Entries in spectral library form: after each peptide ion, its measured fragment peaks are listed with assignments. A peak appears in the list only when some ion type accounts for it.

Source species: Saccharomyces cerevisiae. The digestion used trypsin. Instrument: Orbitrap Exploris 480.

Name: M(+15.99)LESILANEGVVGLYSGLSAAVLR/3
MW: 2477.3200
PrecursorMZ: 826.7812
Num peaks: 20
136.076 35 immonium Y
175.118 13 y1
233.134 13 a2
261.127 15 b2
390.169 31 b3
458.307 13 y4
529.350 17 y5
572.277 19 b5-H2O
616.380 26 y6
703.364 26 b6
729.450 23 y7
774.403 16 b7
786.481 61 y8
873.514 100 y9
1036.579 92 y10
1074.502 38 b10
1149.649 14 y11
1173.580 12 b11
1206.687 90 y12
1305.742 31 y13
Confidence in the match: firm

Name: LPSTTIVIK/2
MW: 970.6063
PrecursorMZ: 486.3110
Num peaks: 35
129.102 25 y1-H2O
130.086 20 y1-NH3
147.113 39 y1
157.097 12 int(PS-CO)
183.149 19 a2
185.092 13 int(PS)
185.165 2 int(IV-CO)
211.144 12 b2
213.160 4 int(IV)
242.187 3 y2-H2O
260.197 22 y2
268.130 6 int(PST-H2O)
272.124 5 int(STT-H2O)
286.141 4 int(PST)
290.135 3 int(STT)
298.177 3 b3
314.207 4 int(TIV)
316.188 2 int(TTI)
359.266 12 y3
387.188 8 int(PSTT)
403.218 10 int(STTI)
415.253 6 int(TTIV)
420.764 6 y8-H2O(2+)
429.768 100 y8(2+)
472.349 5 y4
482.259 10 b5-H2O
500.272 18 b5
573.397 9 y5
599.339 20 int(PSTTIV)
674.445 33 y6
694.412 2 b7-H2O
743.468 5 y7-H2O
761.476 95 y7
840.520 2 y8-H2O
858.530 39 y8
Confidence in the match: firm

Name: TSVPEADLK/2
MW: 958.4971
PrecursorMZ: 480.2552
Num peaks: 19
102.055 6 immonium E
129.102 15 y1-H2O
130.086 6 y1-NH3
147.113 13 y1
161.092 13 a2
171.076 16 b2-H2O
189.087 25 b2
260.197 18 y2
270.145 13 b3-H2O
298.139 4 int(PEA)
336.682 20 y6(2+)
375.221 4 y3
413.167 32 int(PEAD)
446.257 9 y4
575.306 4 y5
654.339 4 y6-H2O
672.357 100 y6
771.426 17 y7
858.451 3 y8
Confidence in the match: firm

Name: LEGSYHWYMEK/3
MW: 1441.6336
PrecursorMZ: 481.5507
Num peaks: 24
102.055 71 immonium E
104.053 16 immonium M
110.071 77 immonium H
129.102 76 y1-H2O
130.086 68 y1-NH3
136.076 75 immonium Y
147.113 99 y1
215.139 100 a2
243.134 24 b2
258.144 43 y2-H2O
276.154 30 y2
295.111 11 int(YM)
324.144 14 int(HW)
407.196 32 y3
445.185 19 int(GSYH)
447.203 40 y6(2+)
487.210 18 int(YHW)
570.261 38 y4
591.757 12 y9-H2O(2+)
600.761 53 y9(2+)
656.271 45 y10-H2O(2+)
665.284 21 y10(2+)
756.336 75 y5
893.396 42 y6
Confidence in the match: firm